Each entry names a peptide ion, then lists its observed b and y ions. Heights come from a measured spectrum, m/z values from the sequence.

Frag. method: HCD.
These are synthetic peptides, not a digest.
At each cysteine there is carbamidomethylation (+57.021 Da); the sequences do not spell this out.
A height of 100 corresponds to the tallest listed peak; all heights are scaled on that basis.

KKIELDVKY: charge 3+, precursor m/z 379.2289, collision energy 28
• "129.102","100" b2++
• "182.081","29" y1+
• "205.126","1" y3++
• "250.166","1" b4++
• "257.197","3" b2+
• "262.639","2" y4++
• "306.708","2" b5++
• "310.176","35" y2+
• "319.181","2" y5++
• "364.221","4" b6++
• "370.281","3" b3+
• "409.245","23" y3+
• "413.755","1" b7++
• "477.803","1" b8++
• "499.324","7" b4+
• "504.292","8" y8++
• "524.271","38" y4+
• "612.408","2" b5+
• "637.356","9" y5+
• "727.435","8" b6+
• "766.398","2" y6+
• "826.503","7" b7+
• "879.482","1" y7+

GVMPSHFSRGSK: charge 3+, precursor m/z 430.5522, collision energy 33
• "147.113","16" y1+
• "157.097","25" b2+
• "234.145","2" y2+
• "291.166","3" y3+
• "341.188","2" y6++
• "409.717","60" y7++
• "447.267","3" y4+
• "453.233","46" y8++
• "501.759","100" y9++
• "534.299","27" y5+
• "567.280","34" y10++
• "572.272","2" b11++
• "681.368","71" y6+
• "818.427","24" y7+
• "905.459","40" y8+
• "1002.512","14" y9+

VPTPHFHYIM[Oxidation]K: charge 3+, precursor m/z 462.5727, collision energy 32
• "147.113","16" y1+
• "197.128","9" b2+
• "285.651","1" y4++
• "294.148","28" y2+
• "298.176","2" b3+
• "354.181","6" y5++
• "407.232","10" y3+
• "408.711","1" b7++
• "427.715","5" y6++
• "496.245","47" y7++
• "532.288","1" b5+
• "544.771","100" y8++
• "570.296","14" y4+
• "595.295","14" y9++
• "620.303","1" b10++
• "643.821","9" y10++
• "707.354","16" y5+
• "854.423","19" y6+
• "979.478","1" b8+
• "991.482","7" y7+
• "1088.535","9" y8+

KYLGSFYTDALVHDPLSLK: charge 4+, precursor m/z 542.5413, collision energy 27
• "147.113","11" y1+
• "260.197","5" y2+
• "292.166","3" b2+
• "347.229","3" y3+
• "405.229","11" y7++
• "430.221","3" b7++
• "436.910","6" y12+++
• "454.764","7" y8++
• "480.745","3" b8++
• "491.265","8" y13+++
• "511.306","9" y9++
• "540.287","2" y14+++
• "546.824","27" y10++
• "549.303","31" b5+
• "557.366","30" y5+
• "604.338","41" y11++
• "654.862","100" y12++
• "672.393","12" y6+
• "696.372","57" b6+
• "736.393","42" y13++
• "859.435","13" b7+
• "908.520","12" y8+
• "1092.641","2" y10+

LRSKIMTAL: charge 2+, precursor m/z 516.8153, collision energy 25
• "132.102","12" y1+
• "203.139","18" y2+
• "270.192","5" b2+
• "304.187","13" y3+
• "357.224","1" b3+
• "365.226","6" b6++
• "415.749","32" b7++
• "435.227","7" y4+
• "451.268","100" b8++
• "460.273","44" y8++
• "485.319","8" b4+
• "598.404","22" b5+
• "729.444","38" b6+
• "763.438","4" y7+
• "830.492","15" b7+
• "901.529","5" b8+
• "919.539","3" y8+

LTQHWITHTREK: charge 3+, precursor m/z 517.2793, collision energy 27
• "147.113","8" y1+
• "215.139","24" b2+
• "335.685","15" y5++
• "386.209","16" y6++
• "442.751","10" y7++
• "480.257","13" b4+
• "509.267","3" b8++
• "533.304","21" y4+
• "535.791","26" y8++
• "604.320","81" y9++
• "666.336","5" b5+
• "668.349","78" y10++
• "670.363","17" y5+
• "702.363","10" b11++
• "718.873","100" y11++
• "771.411","20" y6+
• "779.420","4" b6+
• "880.468","4" b7+
• "884.495","11" y7+
• "1070.574","4" y8+

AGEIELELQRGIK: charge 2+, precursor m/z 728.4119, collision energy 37
• "129.066","34" b2+
• "147.113","14" y1+
• "258.108","100" b3+
• "260.197","2" y2+
• "317.218","6" y3+
• "371.193","15" b4+
• "422.256","1" y7++
• "473.319","10" y4+
• "478.798","8" y8++
• "500.235","12" b5+
• "543.319","9" y9++
• "599.861","10" y10++
• "601.378","18" y5+
• "613.319","3" b6+
• "664.383","3" y11++
• "692.893","4" y12++
• "714.462","47" y6+
• "742.362","3" b7+
• "843.505","66" y7+
• "956.589","84" y8+
• "1085.631","94" y9+
• "1139.605","2" b10+
• "1196.627","7" b11+
• "1198.715","16" y10+
• "1309.711","3" b12+
• "1327.758","2" y11+
• "1384.779","1" y12+

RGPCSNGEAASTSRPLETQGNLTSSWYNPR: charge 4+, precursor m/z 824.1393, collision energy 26
• "175.119","3" y1+
• "272.172","15" y2+
• "386.215","10" y3+
• "465.198","10" b9++
• "500.717","6" b10++
• "505.738","3" y8++
• "549.278","18" y4+
• "686.320","6" b20+++
• "716.323","16" b14++
• "724.335","3" b21+++
• "735.357","17" y5+
• "736.366","6" y19+++
• "762.029","36" b22+++
• "762.365","45" y13++
• "795.712","18" b23+++
• "821.392","7" b16++
• "822.389","19" y6+
• "824.723","100" b24+++
• "858.352","4" b8+
• "885.913","22" b17++
• "909.421","34" y7+
• "929.389","4" b9+
• "936.437","11" b18++
• "1000.466","19" b19++
• "1010.469","36" y8+
• "1028.977","14" b20++
• "1085.998","26" b21++
• "1142.540","9" b22++
• "1147.562","5" y20++

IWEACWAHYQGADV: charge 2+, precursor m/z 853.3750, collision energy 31
• "118.086","4" y1+
• "233.113","36" y2+
• "300.171","100" b2+
• "361.172","3" y4+
• "395.180","3" y7++
• "429.213","32" b3+
• "489.230","6" y5+
• "500.250","15" b4+
• "652.294","8" y6+
• "789.353","36" y7+
• "846.360","10" b6+
• "860.390","19" y8+
• "917.397","13" b7+
• "1206.500","20" y10+
• "1217.520","4" b9+
• "1277.537","25" y11+
• "1345.578","11" b10+
• "1402.600","3" b11+
• "1406.579","27" y12+

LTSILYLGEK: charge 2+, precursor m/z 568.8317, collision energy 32
• "147.113","11" y1+
• "215.139","53" b2+
• "276.155","2" y2+
• "302.171","6" b3+
• "305.166","1" y5++
• "333.177","21" y3+
• "361.708","2" y6++
• "415.255","4" b4+
• "418.250","1" y7++
• "446.261","21" y4+
• "512.290","5" y9++
• "609.324","38" y5+
• "722.408","64" y6+
• "835.492","18" y7+
• "922.524","100" y8+
• "1023.572","30" y9+